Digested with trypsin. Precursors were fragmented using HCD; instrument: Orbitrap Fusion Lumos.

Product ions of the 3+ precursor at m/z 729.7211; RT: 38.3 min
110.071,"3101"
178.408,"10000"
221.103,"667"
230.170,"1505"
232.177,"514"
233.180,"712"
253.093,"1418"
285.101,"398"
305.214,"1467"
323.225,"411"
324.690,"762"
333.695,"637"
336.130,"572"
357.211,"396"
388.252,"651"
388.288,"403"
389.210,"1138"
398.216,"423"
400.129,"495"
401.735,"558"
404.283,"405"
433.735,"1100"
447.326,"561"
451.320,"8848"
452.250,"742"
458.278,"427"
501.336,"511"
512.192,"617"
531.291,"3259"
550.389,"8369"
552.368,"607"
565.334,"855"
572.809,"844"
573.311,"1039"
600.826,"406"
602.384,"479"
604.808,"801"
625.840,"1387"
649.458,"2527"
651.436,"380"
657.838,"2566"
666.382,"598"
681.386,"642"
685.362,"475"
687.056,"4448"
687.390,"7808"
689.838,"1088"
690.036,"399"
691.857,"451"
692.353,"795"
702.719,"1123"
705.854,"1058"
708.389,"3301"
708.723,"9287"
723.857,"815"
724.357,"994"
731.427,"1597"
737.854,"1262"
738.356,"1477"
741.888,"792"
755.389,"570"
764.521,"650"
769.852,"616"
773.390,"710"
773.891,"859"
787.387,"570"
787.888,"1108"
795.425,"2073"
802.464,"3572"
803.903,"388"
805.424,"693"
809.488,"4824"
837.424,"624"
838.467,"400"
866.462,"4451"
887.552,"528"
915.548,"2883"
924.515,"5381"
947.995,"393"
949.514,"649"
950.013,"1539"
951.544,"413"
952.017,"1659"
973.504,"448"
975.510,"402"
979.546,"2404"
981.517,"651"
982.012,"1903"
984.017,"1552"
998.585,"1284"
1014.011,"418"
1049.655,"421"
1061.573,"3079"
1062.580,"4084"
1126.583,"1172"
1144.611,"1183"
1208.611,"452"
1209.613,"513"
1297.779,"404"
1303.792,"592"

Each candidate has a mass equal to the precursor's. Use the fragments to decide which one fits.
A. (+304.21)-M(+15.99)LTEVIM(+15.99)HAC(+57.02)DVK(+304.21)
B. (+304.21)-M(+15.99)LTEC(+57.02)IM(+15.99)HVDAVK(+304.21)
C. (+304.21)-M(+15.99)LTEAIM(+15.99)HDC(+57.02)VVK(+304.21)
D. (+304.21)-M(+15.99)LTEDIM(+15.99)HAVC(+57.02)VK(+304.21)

C fits best. Series b and y, matched ions: 6 for A, 6 for B, 18 for C and 8 for D.

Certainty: 99%
Assigned peaks: 451.320 [y1]; 550.389 [y2]; 649.458 [y3]; 809.488 [y4]; 924.515 [y5]; 1061.573 [y6]; 531.291 [y6^2]; 1208.611 [y7]; 604.808 [y7^2]; 452.250 [b1]; 565.334 [b2]; 666.382 [b3]; 795.425 [b4]; 866.462 [b5]; 979.546 [b6]; 1126.583 [b7]; 689.838 [b9^2]; 769.852 [b10^2]; 1144.611 [y7-64]; 572.809 [y7-64^2]; 501.336 [b2-64]; 602.384 [b3-64]; 731.427 [b4-64]; 802.464 [b5-64]; 915.548 [b6-64]; 1062.580 [b7-64]; 838.467 [a5]; 708.389 [precursor-64^3]; 400.129 [int(M(+15.99)HD)]; 512.192 [int(HDC(+57.02)V)]; 110.071 [imm. H]; 305.214 [intact tag]; 573.311 [y7-64^2+i]; 1209.613 [y7+i]